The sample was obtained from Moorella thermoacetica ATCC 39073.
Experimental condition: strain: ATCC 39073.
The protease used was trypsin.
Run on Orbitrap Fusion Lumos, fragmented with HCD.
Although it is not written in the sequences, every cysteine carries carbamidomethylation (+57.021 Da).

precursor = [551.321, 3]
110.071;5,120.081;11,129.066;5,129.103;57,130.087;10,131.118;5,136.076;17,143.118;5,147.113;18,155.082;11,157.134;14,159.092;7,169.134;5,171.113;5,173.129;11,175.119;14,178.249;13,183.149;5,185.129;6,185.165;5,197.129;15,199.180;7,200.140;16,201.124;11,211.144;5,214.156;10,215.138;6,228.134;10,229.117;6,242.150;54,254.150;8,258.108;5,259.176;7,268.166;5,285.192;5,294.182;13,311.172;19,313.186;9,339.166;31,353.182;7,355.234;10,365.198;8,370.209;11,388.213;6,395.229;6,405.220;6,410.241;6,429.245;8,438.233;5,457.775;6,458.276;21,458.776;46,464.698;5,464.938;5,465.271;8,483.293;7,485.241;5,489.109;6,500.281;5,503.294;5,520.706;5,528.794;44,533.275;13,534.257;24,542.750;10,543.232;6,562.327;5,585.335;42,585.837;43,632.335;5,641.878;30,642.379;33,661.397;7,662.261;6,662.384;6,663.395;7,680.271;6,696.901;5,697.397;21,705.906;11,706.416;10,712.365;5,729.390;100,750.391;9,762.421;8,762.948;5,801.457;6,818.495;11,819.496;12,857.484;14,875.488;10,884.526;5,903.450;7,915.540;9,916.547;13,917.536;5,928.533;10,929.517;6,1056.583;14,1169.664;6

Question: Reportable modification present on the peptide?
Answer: No modifications to list.

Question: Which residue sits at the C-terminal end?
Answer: Arginine, i.e. R.

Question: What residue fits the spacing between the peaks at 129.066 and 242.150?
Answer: The distance between the peaks is 113.084, which fits the residue mass of leucine or isoleucine (L/I), 113.084.

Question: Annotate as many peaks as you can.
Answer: 175.12 -> y1 +R; 503.29 -> y4 +QLS; 632.34 -> y5 +E; 729.39 -> y6 +P; 365.20 -> y6^2+; 857.48 -> y7 +K; 429.25 -> y7^2+; 500.28 -> y9^2+ +AA; 1056.58 -> y10 +G; 528.79 -> y10^2+; 1169.66 -> y11 +L; 585.34 -> y11^2+; 641.88 -> y12^2+ +I; 705.91 -> y13^2+ +Q; 129.07 -> b2 +GA; 242.15 -> b3 +L; 370.21 -> b4 +Q; 483.29 -> b5 +I; 712.37 -> y6-NH3; 696.90 -> y13-H2O^2+; 697.40 -> y13-NH3^2+; 353.18 -> b4-NH3; 214.16 -> a3; 313.19 -> int(ALQ); 355.23 -> int(LQI); 585.84 -> y11^2+ M+1; 642.38 -> y12^2+ M+1

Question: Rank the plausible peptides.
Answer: GALQILGAAKPEQLSR - confident, 99%

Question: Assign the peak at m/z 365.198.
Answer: m/z 365.198: y6^2+, the last 6 residues (PEQLSR), charge 2+.

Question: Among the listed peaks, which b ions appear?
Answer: b2, b3, b4 and b5.

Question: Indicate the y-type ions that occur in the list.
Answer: y1, y4, y5, y6, y7, y9, y10, y11, y12 and y13.